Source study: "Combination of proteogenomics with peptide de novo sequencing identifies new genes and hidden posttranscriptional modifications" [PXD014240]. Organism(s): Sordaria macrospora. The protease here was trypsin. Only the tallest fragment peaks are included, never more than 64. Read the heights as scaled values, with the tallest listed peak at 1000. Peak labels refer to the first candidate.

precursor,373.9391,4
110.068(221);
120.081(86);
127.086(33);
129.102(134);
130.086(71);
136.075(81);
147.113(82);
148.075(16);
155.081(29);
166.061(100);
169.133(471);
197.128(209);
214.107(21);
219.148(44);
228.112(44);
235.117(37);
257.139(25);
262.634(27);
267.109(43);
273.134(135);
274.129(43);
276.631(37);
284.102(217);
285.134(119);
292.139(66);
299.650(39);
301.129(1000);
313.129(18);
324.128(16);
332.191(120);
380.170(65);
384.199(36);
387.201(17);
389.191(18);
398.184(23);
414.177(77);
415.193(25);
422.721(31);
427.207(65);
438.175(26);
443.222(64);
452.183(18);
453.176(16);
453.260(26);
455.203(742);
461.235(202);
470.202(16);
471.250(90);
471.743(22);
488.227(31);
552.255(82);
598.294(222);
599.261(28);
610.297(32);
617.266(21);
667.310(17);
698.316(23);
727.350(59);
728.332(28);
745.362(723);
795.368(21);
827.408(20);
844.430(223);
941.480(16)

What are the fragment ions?
147.11 (y1+ +K) | 332.19 (y3+ +GQ) | 461.24 (y4+ +E) | 598.29 (y5+ +H) | 299.65 (y5++) | 745.36 (y6+ +F) | 844.43 (y7+ +V) | 422.72 (y7++) | 941.48 (y8+ +P) | 301.13 (b2+ +YH) | 398.18 (b3+ +P) | 455.20 (b4+ +G) | 552.26 (b5+ +P) | 276.63 (b5++) | 129.10 (y1-H2O+) | 130.09 (y1-NH3+) | 443.22 (y4-H2O+) | 727.35 (y6-H2O+) | 728.33 (y6-NH3+) | 827.41 (y7-NH3+) | 380.17 (b3-H2O+) | 273.13 (a2+) | 427.21 (a4+) | 127.09 (int. PG-CO) | 155.08 (int. PG) | 169.13 (int. PV-CO) | 197.13 (int. PV) | 235.12 (int. HP) | 257.14 (int. FH-CO) | 267.11 (int. HE) | 285.13 (int. FH) | 292.14 (int. HPG) | 324.13 (int. HEG) | 384.20 (int. VFH) | 389.19 (int. HPGP) | 414.18 (int. FHE) | 610.30 (int. PVFHE) | 120.08 (immonium F) | 136.08 (immonium Y)

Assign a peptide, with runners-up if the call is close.
YHPGPPVFHEGQK [0.99]

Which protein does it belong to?
Diploid state maintenance protein chpA (SMACR_02818, A0A8S8ZYZ9), residues 25 to 37.

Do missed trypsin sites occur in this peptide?
Zero missed sites.

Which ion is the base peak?
You are looking at b2+ at m/z 301.129, which corresponds to the first 2 residues (YH), charge 1+.

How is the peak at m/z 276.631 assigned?
That peak, m/z 276.631, is b5++: the first 5 residues (YHPGP), charge 2+.